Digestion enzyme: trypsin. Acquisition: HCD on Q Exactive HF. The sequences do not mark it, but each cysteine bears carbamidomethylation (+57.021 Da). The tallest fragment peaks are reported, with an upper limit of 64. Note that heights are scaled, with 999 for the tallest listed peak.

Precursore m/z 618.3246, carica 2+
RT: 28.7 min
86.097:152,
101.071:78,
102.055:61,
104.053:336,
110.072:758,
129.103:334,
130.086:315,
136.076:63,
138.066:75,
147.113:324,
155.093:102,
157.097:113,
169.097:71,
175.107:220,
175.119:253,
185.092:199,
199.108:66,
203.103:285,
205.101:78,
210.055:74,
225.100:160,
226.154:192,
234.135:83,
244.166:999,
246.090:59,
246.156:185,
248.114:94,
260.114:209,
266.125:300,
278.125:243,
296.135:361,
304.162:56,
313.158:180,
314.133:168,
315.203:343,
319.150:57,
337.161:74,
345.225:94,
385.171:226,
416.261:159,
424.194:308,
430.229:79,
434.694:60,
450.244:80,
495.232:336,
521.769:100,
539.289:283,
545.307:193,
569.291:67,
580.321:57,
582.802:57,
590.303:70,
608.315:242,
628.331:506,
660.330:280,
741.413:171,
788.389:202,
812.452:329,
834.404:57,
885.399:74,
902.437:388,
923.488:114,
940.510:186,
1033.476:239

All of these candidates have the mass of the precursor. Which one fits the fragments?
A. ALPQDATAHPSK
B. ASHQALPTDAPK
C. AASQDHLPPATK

ASHQALPTDAPK (B).

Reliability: secure
Assignments:
- 86.097: L/I immonium
- 101.071: Q immonium
- 110.072: H immonium
- 129.103: y(1)-H2O
- 130.086: y(1)-NH3
- 147.113: y(1)
- 169.097: AP internal
- 199.108: PT internal
- 225.100: SH internal
- 226.154: y(2)-H2O
- 244.166: y(2)
- 266.125: HQ internal
- 278.125: b(3)-H2O
- 296.135: b(3)
- 314.133: PTD internal
- 315.203: y(3)
- 337.161: HQA internal
- 385.171: PTDA internal
- 424.194: b(4)
- 430.229: y(4)
- 450.244: HQAL internal
- 495.232: b(5)
- 539.289: y(10)++
- 580.321: a(6)
- 582.802: y(11)++
- 590.303: b(6)-H2O
- 608.315: b(6)
- 628.331: y(6)
- 741.413: y(7)
- 812.452: y(8)
- 923.488: y(9)-NH3
- 940.510: y(9)